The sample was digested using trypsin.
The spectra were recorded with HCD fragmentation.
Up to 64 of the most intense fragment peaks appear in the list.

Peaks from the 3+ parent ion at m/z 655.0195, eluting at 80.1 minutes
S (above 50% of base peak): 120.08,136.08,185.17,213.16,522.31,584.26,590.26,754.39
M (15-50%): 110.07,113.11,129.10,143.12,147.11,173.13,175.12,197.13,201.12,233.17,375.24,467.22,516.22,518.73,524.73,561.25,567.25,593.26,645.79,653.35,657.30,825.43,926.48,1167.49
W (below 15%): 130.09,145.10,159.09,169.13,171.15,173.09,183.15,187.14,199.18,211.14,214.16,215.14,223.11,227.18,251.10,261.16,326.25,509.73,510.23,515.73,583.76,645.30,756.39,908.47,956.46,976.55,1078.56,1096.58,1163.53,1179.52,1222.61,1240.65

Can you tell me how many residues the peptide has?
18 residues.

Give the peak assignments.
175.12: y(1) +R
375.24: y(3) +SL
522.31: y(4) +F
653.35: y(5) +M
754.39: y(6) +T
825.43: y(7) +A
926.48: y(8) +T
1240.65: y(12)
213.16: b(2) +VI
326.25: b(3) +L
908.47: y(8)-H2O
185.17: a(2)
145.10: int(TA-CO)
173.09: int(TA)
173.13: int(SL-CO)
187.14: int(LT-CO)
197.13: int(LT-H2O)
199.18: int(IL-CO)
201.12: int(SL)
215.14: int(LT)
223.11: int(SY-CO)
227.18: int(IL)
233.17: int(LF-CO)
251.10: int(SY)
261.16: int(LF)
120.08: imm F
136.08: imm Y

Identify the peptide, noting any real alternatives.
VILFSYGSGLTATMFSLR (confidence 0.99)

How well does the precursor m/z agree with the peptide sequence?
The theoretical m/z is 655.0168, which gives an error of +4.2 ppm.

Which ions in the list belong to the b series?
b2 and b3.

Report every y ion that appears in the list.
y1, y3, y4, y5, y6, y7, y8 and y12.

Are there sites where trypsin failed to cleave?
Zero.